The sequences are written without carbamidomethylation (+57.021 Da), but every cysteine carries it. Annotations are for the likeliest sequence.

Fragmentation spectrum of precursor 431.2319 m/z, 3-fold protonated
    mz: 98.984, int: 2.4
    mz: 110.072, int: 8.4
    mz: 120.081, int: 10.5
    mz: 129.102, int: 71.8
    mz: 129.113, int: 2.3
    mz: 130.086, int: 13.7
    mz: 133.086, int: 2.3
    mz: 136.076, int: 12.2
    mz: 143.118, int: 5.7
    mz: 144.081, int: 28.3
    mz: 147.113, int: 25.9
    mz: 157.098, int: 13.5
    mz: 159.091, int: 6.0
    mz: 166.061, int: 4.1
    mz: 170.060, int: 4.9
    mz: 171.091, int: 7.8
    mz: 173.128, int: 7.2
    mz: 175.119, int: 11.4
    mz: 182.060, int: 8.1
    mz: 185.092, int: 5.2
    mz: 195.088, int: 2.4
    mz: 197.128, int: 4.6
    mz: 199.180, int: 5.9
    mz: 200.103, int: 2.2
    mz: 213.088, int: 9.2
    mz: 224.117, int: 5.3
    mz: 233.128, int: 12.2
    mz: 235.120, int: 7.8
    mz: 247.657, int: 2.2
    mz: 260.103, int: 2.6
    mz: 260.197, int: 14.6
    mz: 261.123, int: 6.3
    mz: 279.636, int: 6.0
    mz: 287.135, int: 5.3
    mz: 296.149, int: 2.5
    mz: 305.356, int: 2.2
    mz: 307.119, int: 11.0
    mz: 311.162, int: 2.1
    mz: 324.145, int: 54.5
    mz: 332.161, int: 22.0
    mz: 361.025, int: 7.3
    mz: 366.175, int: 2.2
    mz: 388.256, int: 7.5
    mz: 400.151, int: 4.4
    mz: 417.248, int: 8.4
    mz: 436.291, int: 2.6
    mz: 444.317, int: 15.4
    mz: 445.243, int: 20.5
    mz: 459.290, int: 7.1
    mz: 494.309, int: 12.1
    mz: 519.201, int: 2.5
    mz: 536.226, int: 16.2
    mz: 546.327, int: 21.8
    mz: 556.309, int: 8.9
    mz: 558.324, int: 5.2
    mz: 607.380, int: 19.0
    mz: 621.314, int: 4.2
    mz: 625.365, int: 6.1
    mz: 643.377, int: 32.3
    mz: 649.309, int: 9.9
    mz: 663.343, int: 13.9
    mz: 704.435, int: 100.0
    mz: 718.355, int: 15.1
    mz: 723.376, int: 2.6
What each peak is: 147.113 y1, 260.197 y2, 388.256 y4, 459.290 y5, 546.327 y6, 643.377 y7, 324.145 b2, 536.226 b4, 649.309 b5, 129.102 y1-H2O, 130.086 y1-NH3, 625.365 y7-H2O, 296.149 a2, 621.314 a5, 200.103 internal-AGA, 287.135 internal-SAGA, 110.072 imm H, 159.091 imm W
Proposed peptide: WHPDIPSAGAIK - high, 99%
Precursor mass error: +1.4 ppm
Bond coverage: 8 of 11
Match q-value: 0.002
Observed mass: 1290.674 Da
Residues whose order the peaks leave open: W1-H2, P3-D4, G9-A10

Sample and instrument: Organism of origin: Verticillium dahliae JR2. The proteins had been digested by trypsin. Instrument of acquisition: Q Exactive HF. Processing: isotope clusters collapsed and converted to charge 1; other peaks left as measured.